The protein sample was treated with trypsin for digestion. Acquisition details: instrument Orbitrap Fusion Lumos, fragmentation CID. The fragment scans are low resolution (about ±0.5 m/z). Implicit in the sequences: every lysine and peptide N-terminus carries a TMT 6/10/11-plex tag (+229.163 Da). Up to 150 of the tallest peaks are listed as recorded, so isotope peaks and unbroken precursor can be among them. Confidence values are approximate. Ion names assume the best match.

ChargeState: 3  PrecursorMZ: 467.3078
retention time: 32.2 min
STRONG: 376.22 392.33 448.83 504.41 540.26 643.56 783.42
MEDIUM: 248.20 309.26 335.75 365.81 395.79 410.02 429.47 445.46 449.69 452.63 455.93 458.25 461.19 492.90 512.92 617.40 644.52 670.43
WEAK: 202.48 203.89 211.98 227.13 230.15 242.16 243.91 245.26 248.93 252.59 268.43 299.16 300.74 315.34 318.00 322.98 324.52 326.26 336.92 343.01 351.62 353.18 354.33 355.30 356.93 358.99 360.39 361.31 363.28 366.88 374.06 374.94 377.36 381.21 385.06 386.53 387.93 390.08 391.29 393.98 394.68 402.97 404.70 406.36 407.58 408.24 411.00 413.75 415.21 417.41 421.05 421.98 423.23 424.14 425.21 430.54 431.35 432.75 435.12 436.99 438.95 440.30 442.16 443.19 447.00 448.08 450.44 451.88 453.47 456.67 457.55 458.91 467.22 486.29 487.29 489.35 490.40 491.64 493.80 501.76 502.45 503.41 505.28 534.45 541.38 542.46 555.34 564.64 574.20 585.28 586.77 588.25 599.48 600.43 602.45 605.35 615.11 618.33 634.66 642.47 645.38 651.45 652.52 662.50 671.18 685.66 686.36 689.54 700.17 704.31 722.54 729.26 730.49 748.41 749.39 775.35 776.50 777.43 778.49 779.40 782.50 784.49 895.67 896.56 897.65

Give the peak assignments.
376.22 (y1 +K); 504.41 (y2 +Q); 617.40 (y3 +L); 309.26 (y3²⁺); 730.49 (y4 +L); 365.81 (y4²⁺); 542.46 (b3 +AQL); 670.43 (b4 +Q); 783.42 (b5 +L); 392.33 (b5²⁺); 896.56 (b6 +L); 448.83 (b6²⁺); 512.92 (b7²⁺ +Q); 429.47 (b2 or y5²⁺); 377.36 (y1+i); 505.28 (y2+i); 618.33 (y3+i); 784.49 (b5+i); 897.65 (b6+i)

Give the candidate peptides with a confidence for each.
* AQLQLLQK [99%]

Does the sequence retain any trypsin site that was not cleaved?
Zero.

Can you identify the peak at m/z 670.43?
m/z 670.43 corresponds to b4, i.e. the first 4 residues (AQLQ), charge 1+.